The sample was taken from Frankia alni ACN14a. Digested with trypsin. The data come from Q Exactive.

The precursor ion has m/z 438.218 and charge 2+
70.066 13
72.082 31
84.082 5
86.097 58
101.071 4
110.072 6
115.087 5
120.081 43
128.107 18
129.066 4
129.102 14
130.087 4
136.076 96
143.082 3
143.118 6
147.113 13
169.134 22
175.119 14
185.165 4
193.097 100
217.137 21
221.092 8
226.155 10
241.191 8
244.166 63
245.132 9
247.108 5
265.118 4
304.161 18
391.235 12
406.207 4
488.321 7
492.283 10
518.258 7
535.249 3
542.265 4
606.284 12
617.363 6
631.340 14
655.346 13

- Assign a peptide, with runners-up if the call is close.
  GYYTFPK, 0.99

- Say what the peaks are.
  193.097	a2
136.076	imm(Y)
244.166	y2
120.081	imm(F)
129.102	y1-18
70.066	imm(P)
655.346	y5
147.113	y1
391.235	y3
492.283	y4
226.155	y2-18
221.092	b2
84.082	imm(K-17)
247.108	internal-YT-18
130.087	y1-17
265.118	internal-YT